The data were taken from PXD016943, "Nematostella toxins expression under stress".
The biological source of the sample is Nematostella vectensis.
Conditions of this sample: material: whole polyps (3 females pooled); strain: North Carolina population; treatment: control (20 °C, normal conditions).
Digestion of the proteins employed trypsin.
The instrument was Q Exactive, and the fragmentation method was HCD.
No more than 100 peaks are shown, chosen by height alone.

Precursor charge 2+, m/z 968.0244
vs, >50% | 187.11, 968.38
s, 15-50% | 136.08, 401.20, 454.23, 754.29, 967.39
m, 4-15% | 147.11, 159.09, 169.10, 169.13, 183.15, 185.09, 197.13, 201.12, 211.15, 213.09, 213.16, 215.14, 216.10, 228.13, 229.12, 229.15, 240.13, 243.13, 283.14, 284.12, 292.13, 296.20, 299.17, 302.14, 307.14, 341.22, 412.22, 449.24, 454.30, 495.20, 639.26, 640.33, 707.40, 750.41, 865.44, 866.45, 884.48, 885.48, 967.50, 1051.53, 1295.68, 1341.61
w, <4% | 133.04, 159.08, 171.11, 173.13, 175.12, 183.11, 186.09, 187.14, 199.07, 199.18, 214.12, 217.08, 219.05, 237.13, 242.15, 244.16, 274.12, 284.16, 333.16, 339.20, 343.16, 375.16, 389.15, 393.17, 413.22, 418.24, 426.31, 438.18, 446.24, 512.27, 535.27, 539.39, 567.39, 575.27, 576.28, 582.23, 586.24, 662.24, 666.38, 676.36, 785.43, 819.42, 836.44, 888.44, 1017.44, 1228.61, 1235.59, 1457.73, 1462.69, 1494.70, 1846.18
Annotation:
* 187.11 = y2
* 302.14 = y3
* 401.20 = y4
* 640.33 = y7
* 1051.53 = y12
* 159.08 = b2
* 393.17 = b4
* 785.43 = b8
* 884.48 = b9
* 1295.68 = b14
* 169.10 = y2-18
* 284.12 = y3-18
* 454.23 = y5-18
* 375.16 = b4-18
* 216.10 = internal GSA
* 240.13 = internal PAA
* 242.15 = internal AAV
* 284.16 = internal SPV
* 296.20 = internal VPV
* 339.20 = internal AVPA
* 412.22 = internal PGSAV
* 885.48 = b9+i
Plausible peptides: {"SAFSPVPVVPGSAVPAAVDPA": "good, 90%"}
Error: +10.0 ppm; Bonds covered: 8 of 20; Protein match: Uncharacterized protein (NEMVEDRAFT_v1g246356, A7SND9); Taxon: Nematostella vectensis; Residues whose order the peaks leave open: S1-A2, F3-S4, P5-V8, P10-V14, P15-A17, P20-A21